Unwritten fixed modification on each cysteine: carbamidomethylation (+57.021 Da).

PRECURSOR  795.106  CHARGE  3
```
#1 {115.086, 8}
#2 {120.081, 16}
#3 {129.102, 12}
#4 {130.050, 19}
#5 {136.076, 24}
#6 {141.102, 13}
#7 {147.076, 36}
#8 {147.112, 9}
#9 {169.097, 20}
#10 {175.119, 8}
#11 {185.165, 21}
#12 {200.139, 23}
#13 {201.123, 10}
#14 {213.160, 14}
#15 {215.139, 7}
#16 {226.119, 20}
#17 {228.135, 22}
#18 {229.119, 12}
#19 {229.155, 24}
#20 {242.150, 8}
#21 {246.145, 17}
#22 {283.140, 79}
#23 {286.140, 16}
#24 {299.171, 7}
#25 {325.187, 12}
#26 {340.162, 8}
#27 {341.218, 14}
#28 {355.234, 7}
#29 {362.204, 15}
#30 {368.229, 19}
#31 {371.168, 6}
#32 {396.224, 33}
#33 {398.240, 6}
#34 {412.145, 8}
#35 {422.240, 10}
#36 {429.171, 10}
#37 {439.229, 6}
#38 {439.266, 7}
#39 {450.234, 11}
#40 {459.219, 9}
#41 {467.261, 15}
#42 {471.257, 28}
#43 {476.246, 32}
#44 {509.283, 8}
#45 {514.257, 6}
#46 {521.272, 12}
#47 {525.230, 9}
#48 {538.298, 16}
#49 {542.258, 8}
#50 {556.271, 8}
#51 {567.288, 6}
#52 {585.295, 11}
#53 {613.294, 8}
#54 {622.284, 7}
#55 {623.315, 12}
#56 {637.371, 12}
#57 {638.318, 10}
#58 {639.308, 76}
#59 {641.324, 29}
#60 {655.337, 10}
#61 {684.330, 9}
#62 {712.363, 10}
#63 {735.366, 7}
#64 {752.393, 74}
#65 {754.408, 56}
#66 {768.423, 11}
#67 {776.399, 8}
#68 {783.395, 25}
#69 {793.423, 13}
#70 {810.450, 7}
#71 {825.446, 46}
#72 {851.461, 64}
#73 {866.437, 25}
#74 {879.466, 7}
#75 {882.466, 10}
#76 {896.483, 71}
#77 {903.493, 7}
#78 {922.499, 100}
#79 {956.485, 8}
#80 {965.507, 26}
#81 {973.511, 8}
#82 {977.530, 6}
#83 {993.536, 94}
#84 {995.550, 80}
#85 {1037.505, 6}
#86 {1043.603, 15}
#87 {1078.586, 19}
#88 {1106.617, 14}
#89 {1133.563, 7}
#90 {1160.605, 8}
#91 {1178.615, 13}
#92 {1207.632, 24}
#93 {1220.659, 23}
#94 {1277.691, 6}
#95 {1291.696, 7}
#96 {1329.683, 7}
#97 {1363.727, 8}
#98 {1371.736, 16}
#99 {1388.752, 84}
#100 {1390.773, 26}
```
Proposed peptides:
* LVQGGADIAAVPANLAAVLYNNTK: 99%
Modifications: none
Elemental formula: C106H175N29O33
Monoisotopic mass: 2382.2907 Da
Explained intensity: 65%
Bond coverage: 19 of 23
Order taken from the database: L1-V2, G5-D7, N22-T23
Ion assignments:
- 922.499: y8
- 993.536: y9
- 1388.752: y13
- 995.550: b11
- 283.140: int(PAN)
- 639.308: y5
- 752.393: y6
- 896.483: b10
- 851.461: y7
- 754.408: b8
- 825.446: b9
- 396.224: int(PANL)
- 476.246: y4
- 641.324: b7
- 1390.773: b15
- 136.076: immonium Y
- 1220.659: y11
- 200.139: int(VQ-CO)
- 228.135: int(VQ)
- 185.165: a2
- 169.097: int(PA)
- 538.298: int(PANLAA)
- 1371.736: y13-NH3
- 362.204: y3
- 467.261: int(PANLA)
- 213.160: b2
- 341.218: b3
- 1106.617: y10
- 141.102: int(PA-CO)
- 229.119: int(DI)
- 129.102: y1-H2O
- 623.315: b7-H2O
- 201.123: int(DI-CO)
- 147.112: y1
- 459.219: y4-NH3
- 242.150: int(AAV)
- 355.234: int(IAAV)
- 622.284: y5-NH3
- 735.366: y6-NH3
- 299.171: int(ANL)
- 1291.696: y12
- 398.240: b4
- 1277.691: b14

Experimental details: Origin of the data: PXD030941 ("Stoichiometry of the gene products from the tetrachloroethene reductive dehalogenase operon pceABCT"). The proteins underwent trypsin digestion. Measured on Orbitrap Exploris 480.